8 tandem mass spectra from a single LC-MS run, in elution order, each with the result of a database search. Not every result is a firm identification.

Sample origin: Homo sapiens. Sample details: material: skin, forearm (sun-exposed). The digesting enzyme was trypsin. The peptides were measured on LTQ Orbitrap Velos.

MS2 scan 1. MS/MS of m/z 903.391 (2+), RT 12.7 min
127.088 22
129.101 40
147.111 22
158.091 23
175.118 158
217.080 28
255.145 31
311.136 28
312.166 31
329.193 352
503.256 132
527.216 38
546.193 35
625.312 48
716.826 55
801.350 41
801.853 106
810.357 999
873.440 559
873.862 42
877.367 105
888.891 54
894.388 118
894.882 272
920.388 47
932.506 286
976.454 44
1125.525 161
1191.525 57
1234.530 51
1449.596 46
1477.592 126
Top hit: none found

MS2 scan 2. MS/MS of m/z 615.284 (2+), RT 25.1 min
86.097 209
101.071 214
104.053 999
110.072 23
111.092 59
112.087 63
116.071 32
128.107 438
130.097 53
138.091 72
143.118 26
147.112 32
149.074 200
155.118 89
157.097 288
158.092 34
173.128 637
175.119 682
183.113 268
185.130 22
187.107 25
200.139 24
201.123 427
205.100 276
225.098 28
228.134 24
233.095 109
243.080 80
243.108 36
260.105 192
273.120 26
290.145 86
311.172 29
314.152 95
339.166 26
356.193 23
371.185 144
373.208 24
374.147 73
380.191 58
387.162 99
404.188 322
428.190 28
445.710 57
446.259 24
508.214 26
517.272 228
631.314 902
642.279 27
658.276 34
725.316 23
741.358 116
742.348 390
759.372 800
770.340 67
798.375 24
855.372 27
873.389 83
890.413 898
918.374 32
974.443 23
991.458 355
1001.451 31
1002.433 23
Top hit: no confident match

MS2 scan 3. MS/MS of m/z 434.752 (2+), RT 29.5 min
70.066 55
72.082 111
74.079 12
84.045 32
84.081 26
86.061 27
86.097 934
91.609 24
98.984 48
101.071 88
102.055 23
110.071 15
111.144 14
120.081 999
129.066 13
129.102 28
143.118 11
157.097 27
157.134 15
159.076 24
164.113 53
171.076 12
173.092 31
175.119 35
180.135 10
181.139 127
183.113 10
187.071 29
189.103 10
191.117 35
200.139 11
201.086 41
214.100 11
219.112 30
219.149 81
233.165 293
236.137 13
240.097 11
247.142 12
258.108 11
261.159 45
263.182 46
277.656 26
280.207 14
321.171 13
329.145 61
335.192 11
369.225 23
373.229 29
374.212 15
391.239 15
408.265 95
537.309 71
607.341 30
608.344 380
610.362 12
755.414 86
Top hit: unknown

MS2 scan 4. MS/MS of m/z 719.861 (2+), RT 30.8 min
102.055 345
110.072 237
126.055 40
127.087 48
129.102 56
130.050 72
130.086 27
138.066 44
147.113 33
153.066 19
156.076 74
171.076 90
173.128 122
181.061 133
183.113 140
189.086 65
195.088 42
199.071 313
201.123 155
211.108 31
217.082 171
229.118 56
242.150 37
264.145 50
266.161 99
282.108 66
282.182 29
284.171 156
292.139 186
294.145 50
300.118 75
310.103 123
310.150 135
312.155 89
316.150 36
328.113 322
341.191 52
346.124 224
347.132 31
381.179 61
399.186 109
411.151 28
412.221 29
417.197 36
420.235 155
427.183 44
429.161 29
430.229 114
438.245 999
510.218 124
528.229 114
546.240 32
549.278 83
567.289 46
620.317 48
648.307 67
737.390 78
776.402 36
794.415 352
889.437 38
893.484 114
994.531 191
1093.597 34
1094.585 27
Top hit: ESEVTVGGLEPGHK (99%)
Chemical formula: C61H99N17O23
Labelled peaks: a1 102.06, Imm-H 110.07, y1-H2O 129.10, y1-NH3 130.09, y1 147.11, int. VT-CO 173.13, int. VT-H2O 183.11, a2 189.09, int. GH 195.09, b2-H2O 199.07, int. VT 201.12, int. EV-H2O 211.11, b2 217.08, int. EV 229.12, y2-H2O 266.16, y2 284.17, int. PGH 292.14, int. SEV 316.15, b3-H2O 328.11, y3 341.19, b3 346.12, int. SEVT 417.20, y4-H2O 420.24, b4-H2O 427.18, y4 438.25, b5-H2O 528.23, b5 546.24, y5-H2O 549.28, y5 567.29, y7 737.39, y8-H2O 776.40, y8 794.42, y9 893.48, y10 994.53, y11 1093.60

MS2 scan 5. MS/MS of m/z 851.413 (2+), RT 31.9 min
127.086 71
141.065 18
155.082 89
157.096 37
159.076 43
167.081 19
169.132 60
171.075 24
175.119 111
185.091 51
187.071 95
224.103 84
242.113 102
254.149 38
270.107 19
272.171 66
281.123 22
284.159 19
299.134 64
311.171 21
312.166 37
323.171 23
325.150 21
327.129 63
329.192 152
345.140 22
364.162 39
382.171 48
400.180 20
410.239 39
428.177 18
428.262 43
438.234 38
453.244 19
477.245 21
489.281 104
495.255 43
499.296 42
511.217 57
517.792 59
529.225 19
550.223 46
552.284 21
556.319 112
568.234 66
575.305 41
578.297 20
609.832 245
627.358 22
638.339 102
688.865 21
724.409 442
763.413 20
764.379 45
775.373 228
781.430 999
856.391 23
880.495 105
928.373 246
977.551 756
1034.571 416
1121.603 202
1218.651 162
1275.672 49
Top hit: unidentified

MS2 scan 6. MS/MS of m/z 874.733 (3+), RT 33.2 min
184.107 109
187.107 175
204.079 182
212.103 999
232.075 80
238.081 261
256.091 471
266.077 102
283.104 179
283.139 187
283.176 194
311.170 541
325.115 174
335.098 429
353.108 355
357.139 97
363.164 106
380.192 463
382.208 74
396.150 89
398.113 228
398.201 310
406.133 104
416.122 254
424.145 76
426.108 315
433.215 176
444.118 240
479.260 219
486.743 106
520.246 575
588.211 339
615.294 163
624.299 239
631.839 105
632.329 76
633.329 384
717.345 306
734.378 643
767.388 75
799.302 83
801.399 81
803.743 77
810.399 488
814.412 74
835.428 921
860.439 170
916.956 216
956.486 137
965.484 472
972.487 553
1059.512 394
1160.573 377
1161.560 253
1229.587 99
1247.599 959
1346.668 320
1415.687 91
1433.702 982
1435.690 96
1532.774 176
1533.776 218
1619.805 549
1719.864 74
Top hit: unknown

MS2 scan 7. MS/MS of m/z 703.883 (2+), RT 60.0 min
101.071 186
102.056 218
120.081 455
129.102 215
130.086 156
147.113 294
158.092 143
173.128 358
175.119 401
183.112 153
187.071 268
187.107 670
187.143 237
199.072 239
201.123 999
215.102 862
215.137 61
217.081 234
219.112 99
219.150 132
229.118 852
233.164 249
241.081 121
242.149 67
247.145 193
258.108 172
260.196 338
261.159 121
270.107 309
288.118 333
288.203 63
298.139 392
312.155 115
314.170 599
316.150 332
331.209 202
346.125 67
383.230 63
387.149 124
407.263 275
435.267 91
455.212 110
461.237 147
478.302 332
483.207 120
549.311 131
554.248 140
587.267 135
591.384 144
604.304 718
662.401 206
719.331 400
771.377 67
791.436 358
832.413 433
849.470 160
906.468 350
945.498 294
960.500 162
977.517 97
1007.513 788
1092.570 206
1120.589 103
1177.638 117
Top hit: unidentified
Several fragments fit a peptide of similar m/z: DVVFLLDGSEGVR (2+), giving y1 175.12, b2 215.10, b3 314.17, y3 331.21, b4 461.24, y6 604.30, y7 719.33, y8 832.41, y9 945.50, y10 1092.57

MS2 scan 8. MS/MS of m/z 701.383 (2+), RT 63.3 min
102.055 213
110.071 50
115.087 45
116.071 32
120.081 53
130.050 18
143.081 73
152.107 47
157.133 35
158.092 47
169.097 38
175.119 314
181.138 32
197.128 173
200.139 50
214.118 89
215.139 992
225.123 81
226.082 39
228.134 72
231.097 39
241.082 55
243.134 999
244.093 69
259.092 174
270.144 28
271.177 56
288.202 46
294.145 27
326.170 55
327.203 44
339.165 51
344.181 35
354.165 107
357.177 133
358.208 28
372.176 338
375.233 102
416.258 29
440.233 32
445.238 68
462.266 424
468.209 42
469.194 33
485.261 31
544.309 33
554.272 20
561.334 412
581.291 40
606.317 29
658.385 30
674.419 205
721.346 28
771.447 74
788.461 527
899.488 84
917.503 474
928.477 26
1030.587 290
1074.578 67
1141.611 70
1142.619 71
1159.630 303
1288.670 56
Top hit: LEELENLVSSLR (99%)
Chemical formula: C60H104N16O22
Labelled peaks: Imm-E 102.06, y1-NH3 158.09, y1 175.12, int. NL-CO 200.14, a2 215.14, b2-H2O 225.12, int. EN-H2O 226.08, int. NL 228.13, int. EE-CO 231.10, int. EE-H2O 241.08, b2 243.13, int. EN 244.09, int. EE 259.09, y2-NH3 271.18, y2 288.20, int. NLV 327.20, int. LEN-H2O 339.17, a3 344.18, b3-H2O 354.17, int. LEN 357.18, y3-NH3 358.21, b3 372.18, y3 375.23, y4-NH3 445.24, y4 462.27, b4 485.26, y5-NH3 544.31, y5 561.33, y6 674.42, y7 788.46, y8-H2O 899.49, y8 917.50, y9 1030.59, y10-H2O 1141.61, y10-H2O 13C 1142.62, y10 1159.63, y11 1288.67